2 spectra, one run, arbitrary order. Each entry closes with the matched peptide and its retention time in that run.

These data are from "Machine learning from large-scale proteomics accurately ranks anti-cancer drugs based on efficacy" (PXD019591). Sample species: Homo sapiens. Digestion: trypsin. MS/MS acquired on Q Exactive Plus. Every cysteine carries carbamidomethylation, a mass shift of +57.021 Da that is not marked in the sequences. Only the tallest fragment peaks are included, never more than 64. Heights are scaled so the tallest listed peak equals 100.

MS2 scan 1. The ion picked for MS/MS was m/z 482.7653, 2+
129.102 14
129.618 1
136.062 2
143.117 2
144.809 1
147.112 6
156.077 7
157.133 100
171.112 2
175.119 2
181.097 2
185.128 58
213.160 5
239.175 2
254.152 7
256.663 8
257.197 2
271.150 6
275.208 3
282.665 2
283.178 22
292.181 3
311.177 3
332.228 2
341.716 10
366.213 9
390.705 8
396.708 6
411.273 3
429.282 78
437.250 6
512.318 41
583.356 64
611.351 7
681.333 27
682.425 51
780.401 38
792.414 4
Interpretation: ALVAT[Phospho]PGKK 0.99
Assignments:
| m/z | ion |
|---|---|
| 129.102 | y1-H2O |
| 143.117 | internal VA-CO |
| 147.112 | y1 |
| 157.133 | a2 |
| 171.112 | internal VA |
| 185.128 | b2 |
| 213.160 | internal LV |
| 256.663 | y5-H3PO4^2 |
| 257.197 | y2-H2O |
| 275.208 | y2 |
| 283.178 | internal PGK |
| 292.181 | y6-H3PO4^2 |
| 332.228 | y3 |
| 341.716 | y7-H3PO4^2 |
| 390.705 | y7^2 |
| 411.273 | y4-H2O |
| 429.282 | y4 |
| 512.318 | y5-H3PO4 |
| 583.356 | y6-H3PO4 |
| 681.333 | y6 |
| 682.425 | y7-H3PO4 |
| 780.401 | y7 |
Recorded at 27.1 min

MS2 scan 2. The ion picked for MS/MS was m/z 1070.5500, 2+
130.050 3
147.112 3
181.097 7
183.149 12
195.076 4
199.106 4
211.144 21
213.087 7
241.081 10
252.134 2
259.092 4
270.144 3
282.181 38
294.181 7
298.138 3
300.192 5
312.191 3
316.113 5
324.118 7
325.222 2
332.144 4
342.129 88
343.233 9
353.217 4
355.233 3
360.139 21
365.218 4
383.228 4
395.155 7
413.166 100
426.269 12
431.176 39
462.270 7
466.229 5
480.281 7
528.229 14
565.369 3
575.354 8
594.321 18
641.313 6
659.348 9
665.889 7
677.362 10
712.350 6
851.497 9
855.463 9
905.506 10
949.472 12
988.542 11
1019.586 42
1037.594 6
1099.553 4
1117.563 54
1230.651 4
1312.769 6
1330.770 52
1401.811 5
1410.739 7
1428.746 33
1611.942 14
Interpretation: [Acetyl]-SETAPLAPTIPAPAEKT[Phospho]PVK 0.99
Assignments:
| m/z | ion |
|---|---|
| 130.050 | b1 |
| 147.112 | y1 |
| 181.097 | internal PT-H2O |
| 183.149 | internal PL-CO |
| 199.106 | internal PT |
| 211.144 | internal PL |
| 241.081 | b2-H2O |
| 252.134 | internal TAP-H2O |
| 259.092 | b2 |
| 270.144 | internal TAP |
| 282.181 | internal APL |
| 294.181 | internal PTI-H2O |
| 298.138 | internal PAE |
| 312.191 | internal PTI |
| 325.222 | y3-H2O |
| 332.144 | a3 |
| 342.129 | b3-H2O |
| 343.233 | y3 |
| 353.217 | internal APLA |
| 360.139 | b3 |
| 383.228 | internal TAPL |
| 413.166 | b4-H2O |
| 426.269 | y4-H3PO4 |
| 431.176 | b4 |
| 466.229 | internal PAPAE |
| 480.281 | internal PLAPT |
| 528.229 | b5 |
| 594.321 | internal PAPAEK |
| 641.313 | b6 |
| 665.889 | y13-H3PO4^2 |
| 712.350 | b7 |
| 851.497 | y8-H3PO4 |
| 855.463 | y16^2 |
| 949.472 | y8 |
| 1019.586 | y10-H3PO4 |
| 1099.553 | y10-H2O |
| 1117.563 | y10 |
| 1230.651 | y11 |
| 1330.770 | y13-H3PO4 |
| 1401.811 | y14-H3PO4 |
| 1410.739 | y13-H2O |
| 1428.746 | y13 |
| 1611.942 | y16-H3PO4 |
Recorded at 54.1 min